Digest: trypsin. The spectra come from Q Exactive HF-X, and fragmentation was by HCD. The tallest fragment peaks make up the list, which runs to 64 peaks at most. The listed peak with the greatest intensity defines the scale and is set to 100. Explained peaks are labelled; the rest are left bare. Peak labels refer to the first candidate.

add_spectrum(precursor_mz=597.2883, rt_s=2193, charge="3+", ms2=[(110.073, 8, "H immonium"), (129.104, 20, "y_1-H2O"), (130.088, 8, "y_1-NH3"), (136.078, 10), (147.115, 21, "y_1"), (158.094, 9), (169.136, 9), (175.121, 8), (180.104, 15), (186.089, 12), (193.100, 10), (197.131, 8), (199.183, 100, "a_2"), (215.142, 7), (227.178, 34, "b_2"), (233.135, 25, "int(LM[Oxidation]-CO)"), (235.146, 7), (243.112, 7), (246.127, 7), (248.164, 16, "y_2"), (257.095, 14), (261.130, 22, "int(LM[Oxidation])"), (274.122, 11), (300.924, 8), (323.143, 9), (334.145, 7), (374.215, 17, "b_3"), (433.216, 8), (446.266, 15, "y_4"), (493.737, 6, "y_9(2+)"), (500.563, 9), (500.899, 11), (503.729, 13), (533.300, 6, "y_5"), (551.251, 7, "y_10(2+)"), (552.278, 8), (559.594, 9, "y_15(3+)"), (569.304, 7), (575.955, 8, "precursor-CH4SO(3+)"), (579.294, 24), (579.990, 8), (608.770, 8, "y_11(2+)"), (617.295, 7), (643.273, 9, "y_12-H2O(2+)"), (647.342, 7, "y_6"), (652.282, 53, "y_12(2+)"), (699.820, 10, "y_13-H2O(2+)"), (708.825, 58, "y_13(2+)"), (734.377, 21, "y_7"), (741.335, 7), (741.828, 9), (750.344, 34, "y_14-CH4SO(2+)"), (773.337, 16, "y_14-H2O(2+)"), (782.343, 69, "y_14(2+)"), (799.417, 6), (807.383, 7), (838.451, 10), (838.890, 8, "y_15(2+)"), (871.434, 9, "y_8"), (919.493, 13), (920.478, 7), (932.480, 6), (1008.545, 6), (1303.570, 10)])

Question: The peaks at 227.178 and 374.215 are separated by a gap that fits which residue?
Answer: Spacing 147.037 -> methionine (M) with oxidation, residue mass 147.035.

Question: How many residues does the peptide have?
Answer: Peptide length = 16 residues.

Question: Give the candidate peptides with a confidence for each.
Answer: LLM[Oxidation]LSDDDHSNSPTTK
Certainty: 0.99